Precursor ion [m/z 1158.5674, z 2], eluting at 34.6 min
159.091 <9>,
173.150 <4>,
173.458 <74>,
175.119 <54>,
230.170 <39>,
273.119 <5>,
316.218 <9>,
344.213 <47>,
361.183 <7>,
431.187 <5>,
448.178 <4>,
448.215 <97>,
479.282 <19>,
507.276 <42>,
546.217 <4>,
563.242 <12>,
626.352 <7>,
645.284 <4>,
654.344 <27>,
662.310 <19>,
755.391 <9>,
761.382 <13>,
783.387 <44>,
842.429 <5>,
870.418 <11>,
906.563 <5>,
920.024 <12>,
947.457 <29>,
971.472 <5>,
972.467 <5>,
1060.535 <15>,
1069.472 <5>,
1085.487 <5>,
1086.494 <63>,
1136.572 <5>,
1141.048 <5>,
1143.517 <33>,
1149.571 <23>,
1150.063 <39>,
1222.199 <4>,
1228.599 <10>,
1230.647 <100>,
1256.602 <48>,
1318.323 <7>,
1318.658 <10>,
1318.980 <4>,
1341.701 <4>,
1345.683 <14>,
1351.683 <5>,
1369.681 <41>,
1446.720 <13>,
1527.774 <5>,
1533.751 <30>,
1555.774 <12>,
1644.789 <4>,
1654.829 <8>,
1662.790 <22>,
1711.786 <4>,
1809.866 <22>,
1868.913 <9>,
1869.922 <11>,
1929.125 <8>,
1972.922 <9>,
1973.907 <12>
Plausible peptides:
  (tmt)-NYFESTDGLIWVVDSADR | 99%
Modifications: a TMT 6/10/11-plex tag on the N-terminus | Molecular formula: C101[13C]4H155N24[15N]O34 | Explained intensity: 86% | Bonds covered: 16 of 17 | From protein: ADP-ribosylation factor-like protein 2 (ARL2, P36404) | Protein positions: 79-96 | Protein's organism: Homo sapiens | Observed mass: 2315.120 Da | Order not shown by the fragments: A16-D17
Annotation:
159.091 <9> imm W,
173.150 <4> ?,
173.458 <74> ?,
175.119 <54> y1,
230.170 <39> intact tag,
273.119 <5> y2-NH3,
316.218 <9> a1,
344.213 <47> b1,
361.183 <7> y3,
431.187 <5> y4-NH3,
448.178 <4> ?,
448.215 <97> y4,
479.282 <19> a2,
507.276 <42> b2,
546.217 <4> y5-NH3,
563.242 <12> y5,
626.352 <7> a3,
645.284 <4> y6-NH3,
654.344 <27> b3,
662.310 <19> y6,
755.391 <9> a4,
761.382 <13> y7,
783.387 <44> b4,
842.429 <5> a5,
870.418 <11> b5,
906.563 <5> ?,
920.024 <12> ?,
947.457 <29> y8,
971.472 <5> b6,
972.467 <5> b6 isotope,
1060.535 <15> y9,
1069.472 <5> b7-NH3,
1085.487 <5> ?,
1086.494 <63> b7,
1136.572 <5> ?,
1141.048 <5> ?,
1143.517 <33> b8,
1149.571 <23> prec-H2O(2+),
1150.063 <39> prec-NH3(2+),
1222.199 <4> ?,
1228.599 <10> a9,
1230.647 <100> y11,
1256.602 <48> b9,
1318.323 <7> ?,
1318.658 <10> ?,
1318.980 <4> ?,
1341.701 <4> ?,
1345.683 <14> y12,
1351.683 <5> b10-H2O,
1369.681 <41> b10,
1446.720 <13> y13,
1527.774 <5> a11,
1533.751 <30> y14,
1555.774 <12> b11,
1644.789 <4> y15-H2O,
1654.829 <8> b12,
1662.790 <22> y15,
1711.786 <4> ?,
1809.866 <22> y16,
1868.913 <9> b14,
1869.922 <11> b14 isotope,
1929.125 <8> ?,
1972.922 <9> y17,
1973.907 <12> ?

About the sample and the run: The analysed material came from Homo sapiens. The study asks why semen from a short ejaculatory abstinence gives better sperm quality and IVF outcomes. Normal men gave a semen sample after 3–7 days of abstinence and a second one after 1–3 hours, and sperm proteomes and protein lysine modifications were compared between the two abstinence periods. Conditions of this sample: material: sperm from semen; clinical group: normal. For digestion, trypsin was used. MS/MS on Orbitrap Fusion, fragmentation by HCD.